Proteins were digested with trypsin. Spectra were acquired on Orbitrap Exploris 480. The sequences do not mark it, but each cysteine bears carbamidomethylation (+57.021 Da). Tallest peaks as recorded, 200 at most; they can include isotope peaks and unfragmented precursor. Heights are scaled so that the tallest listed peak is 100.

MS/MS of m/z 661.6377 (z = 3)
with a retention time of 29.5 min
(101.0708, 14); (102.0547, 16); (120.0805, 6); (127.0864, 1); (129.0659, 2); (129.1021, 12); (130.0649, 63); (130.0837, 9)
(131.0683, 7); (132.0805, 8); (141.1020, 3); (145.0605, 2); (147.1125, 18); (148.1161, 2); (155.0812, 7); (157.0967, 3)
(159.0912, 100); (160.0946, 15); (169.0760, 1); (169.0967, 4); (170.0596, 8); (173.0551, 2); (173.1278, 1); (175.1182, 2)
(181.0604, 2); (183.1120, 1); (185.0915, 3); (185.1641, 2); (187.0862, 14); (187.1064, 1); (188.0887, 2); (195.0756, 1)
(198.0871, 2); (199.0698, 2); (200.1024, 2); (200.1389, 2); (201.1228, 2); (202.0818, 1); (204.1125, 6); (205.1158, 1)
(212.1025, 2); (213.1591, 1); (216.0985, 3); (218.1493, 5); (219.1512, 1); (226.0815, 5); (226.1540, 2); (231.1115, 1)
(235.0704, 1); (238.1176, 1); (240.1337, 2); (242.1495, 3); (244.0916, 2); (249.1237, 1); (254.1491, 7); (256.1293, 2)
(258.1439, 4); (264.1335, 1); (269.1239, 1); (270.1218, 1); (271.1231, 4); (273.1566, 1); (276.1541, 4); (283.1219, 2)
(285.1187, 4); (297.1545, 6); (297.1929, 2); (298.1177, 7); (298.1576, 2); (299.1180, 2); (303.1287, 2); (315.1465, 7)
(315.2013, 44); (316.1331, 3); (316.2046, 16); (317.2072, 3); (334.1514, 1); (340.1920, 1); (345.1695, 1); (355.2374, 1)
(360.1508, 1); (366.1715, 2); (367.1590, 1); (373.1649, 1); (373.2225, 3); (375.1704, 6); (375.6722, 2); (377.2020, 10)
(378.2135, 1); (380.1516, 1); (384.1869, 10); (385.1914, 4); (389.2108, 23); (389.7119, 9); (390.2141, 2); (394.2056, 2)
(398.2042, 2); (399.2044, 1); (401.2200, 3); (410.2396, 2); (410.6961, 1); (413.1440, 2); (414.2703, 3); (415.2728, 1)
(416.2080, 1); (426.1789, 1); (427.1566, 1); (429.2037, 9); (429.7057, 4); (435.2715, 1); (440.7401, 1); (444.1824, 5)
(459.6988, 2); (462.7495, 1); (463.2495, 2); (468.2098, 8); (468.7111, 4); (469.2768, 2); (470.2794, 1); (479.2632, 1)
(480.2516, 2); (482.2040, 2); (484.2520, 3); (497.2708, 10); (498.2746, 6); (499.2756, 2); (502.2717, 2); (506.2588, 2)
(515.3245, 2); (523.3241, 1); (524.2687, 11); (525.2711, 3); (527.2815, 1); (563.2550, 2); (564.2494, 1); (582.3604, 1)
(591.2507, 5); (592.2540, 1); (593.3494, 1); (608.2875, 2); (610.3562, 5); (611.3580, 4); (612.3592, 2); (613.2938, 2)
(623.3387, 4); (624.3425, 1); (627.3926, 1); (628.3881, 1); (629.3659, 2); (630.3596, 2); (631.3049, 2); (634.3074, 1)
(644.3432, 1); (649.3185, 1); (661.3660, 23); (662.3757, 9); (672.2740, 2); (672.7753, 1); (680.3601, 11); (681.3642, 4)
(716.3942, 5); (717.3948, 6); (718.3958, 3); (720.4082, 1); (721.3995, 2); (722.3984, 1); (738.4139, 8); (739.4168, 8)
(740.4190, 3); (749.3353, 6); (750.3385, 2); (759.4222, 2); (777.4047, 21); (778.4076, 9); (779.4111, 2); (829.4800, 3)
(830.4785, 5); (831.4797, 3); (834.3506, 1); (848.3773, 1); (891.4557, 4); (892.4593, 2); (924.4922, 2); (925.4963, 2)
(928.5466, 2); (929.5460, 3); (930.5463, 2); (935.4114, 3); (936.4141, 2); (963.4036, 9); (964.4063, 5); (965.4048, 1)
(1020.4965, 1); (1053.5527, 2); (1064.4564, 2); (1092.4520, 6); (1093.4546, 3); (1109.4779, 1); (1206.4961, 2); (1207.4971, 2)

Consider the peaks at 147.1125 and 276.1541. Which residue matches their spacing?
Difference 129.0416, in line with glutamate (E) (residue mass 129.0426).

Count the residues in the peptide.
The peptide is 16 residues long.

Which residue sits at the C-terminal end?
Lysine [K].

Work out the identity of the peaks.
147.11 -> y1 | 276.15 -> y2 | 377.20 -> y3 | 524.27 -> y4 | 623.34 -> y5 | 680.36 -> y6 | 777.40 -> y7 | 389.21 -> y7²⁺ | 891.46 -> y8 | 1020.50 -> y9 | 173.06 -> b2 | 444.18 -> b4 | 591.25 -> b5 | 963.40 -> b7 | 482.20 -> b7²⁺ | 1092.45 -> b8 | 1206.50 -> b9 | 129.10 -> y1-H2O | 130.08 -> y1-NH3 | 258.14 -> y2-H2O | 506.26 -> y4-H2O | 427.16 -> b4-NH3 | 672.27 -> b11-NH3²⁺ | 145.06 -> a2 | 563.26 -> a5 | 935.41 -> a7 | 1064.46 -> a8 | 254.15 -> internal PGV | 269.12 -> internal NPG | 401.22 -> internal PGVF | 631.30 -> internal PGVFTE | 102.05 -> imm(E) | 120.08 -> imm(F) | 159.09 -> imm(W) | 148.12 -> y1 isotope | 160.09 -> imm(W) isotope | 389.71 -> y7²⁺ isotope | 390.21 -> y7²⁺ 2nd isotope | 525.27 -> y4 isotope | 592.25 -> b5 isotope | 624.34 -> y5 isotope | 672.78 -> b11-NH3²⁺ isotope | 681.36 -> y6 isotope | 778.41 -> y7 isotope | 779.41 -> y7 2nd isotope | 892.46 -> y8 isotope | 936.41 -> a7 isotope | 964.41 -> b7 isotope | 965.40 -> b7 2nd isotope | 1093.45 -> b8 isotope | 1207.50 -> b9 isotope

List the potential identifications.
DGDRFWWENPGVFTEK
Match confidence: near certain, 99%
Further peaks fit a co-eluting peptide: SPAQILQWQVLSNTVPAK, 3+, precursor 660.70. Ions: 185.09 -> b2 | 218.15 -> y2 | 256.13 -> b3 | 315.20 -> y3 | 384.19 -> b4 | 414.27 -> y4 | 497.27 -> b5 | 610.36 -> b6 | 716.39 -> y7 | 738.41 -> b7 | 829.48 -> y8 | 924.49 -> b8 | 928.55 -> y9